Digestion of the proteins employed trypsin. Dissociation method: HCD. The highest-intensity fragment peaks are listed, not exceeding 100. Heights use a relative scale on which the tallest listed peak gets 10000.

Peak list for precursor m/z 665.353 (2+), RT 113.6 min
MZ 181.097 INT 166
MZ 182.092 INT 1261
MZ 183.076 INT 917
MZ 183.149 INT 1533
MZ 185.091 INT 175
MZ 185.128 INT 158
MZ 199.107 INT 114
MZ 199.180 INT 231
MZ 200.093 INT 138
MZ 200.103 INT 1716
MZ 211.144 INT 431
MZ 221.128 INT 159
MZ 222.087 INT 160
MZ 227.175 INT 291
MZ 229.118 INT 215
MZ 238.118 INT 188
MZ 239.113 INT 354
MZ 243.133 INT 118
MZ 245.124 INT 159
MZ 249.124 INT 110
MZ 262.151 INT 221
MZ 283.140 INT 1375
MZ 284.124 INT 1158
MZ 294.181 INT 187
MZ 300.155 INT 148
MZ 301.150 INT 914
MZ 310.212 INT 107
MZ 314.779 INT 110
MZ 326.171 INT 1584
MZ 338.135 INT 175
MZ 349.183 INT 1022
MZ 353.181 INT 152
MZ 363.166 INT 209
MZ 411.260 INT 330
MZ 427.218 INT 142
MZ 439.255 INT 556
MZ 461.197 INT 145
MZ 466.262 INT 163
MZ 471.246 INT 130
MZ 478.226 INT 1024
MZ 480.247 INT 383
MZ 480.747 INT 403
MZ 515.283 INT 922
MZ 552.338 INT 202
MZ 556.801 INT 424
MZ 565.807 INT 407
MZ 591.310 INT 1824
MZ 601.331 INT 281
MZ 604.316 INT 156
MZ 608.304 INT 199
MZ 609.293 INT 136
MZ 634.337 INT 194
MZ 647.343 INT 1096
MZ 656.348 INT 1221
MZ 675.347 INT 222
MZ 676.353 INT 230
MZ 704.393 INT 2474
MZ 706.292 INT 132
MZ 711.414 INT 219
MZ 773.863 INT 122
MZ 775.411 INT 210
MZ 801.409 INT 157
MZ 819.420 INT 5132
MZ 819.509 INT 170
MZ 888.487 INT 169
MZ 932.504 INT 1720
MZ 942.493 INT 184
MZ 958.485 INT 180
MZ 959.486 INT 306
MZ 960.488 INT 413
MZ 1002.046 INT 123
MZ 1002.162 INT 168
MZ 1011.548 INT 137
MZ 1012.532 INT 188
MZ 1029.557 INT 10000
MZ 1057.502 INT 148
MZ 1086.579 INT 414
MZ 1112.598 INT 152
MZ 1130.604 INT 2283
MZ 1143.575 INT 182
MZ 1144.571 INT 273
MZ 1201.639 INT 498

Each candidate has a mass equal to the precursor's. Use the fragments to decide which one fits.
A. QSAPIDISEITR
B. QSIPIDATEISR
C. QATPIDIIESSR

Candidate C. The counts of b and y ions that match are 2 for A, 4 for B and 14 for C.

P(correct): 99%
Assignments:
m/z 1029.557: y(9)+
m/z 819.420: y(7)+
m/z 704.393: y(6)+
m/z 1130.604: y(10)+
m/z 591.310: y(5)+
m/z 932.504: y(8)+
m/z 200.103: b(2)+
m/z 326.171: internal PID
m/z 183.149: internal PI-CO
m/z 283.140: b(3)-H2O+
m/z 182.092: b(2)-H2O+
m/z 656.348: precursor-H2O++
m/z 284.124: b(3)-NH3+
m/z 478.226: y(4)+
m/z 349.183: y(3)+
m/z 515.283: y(9)++
m/z 183.076: b(2)-NH3+
m/z 301.150: b(3)+
m/z 439.255: internal PIDI
m/z 1201.639: y(11)+
m/z 211.144: internal PI
m/z 556.801: y(10)-H2O++
m/z 565.807: y(10)++
m/z 227.175: internal II
m/z 199.180: internal II-CO
m/z 262.151: y(2)+
m/z 229.118: internal ID
m/z 552.338: internal PIDII
m/z 608.304: b(6)-H2O+
m/z 1012.532: y(9)-NH3+
m/z 181.097: internal TP-H2O
m/z 245.124: y(2)-NH3+
m/z 801.409: y(7)-H2O+
m/z 1112.598: y(10)-H2O+
m/z 461.197: y(4)-NH3+
m/z 427.218: internal TPID
m/z 1011.548: y(9)-H2O+
m/z 609.293: b(6)-NH3+
m/z 471.246: internal DIIE
m/z 243.133: internal IE
m/z 199.107: internal TP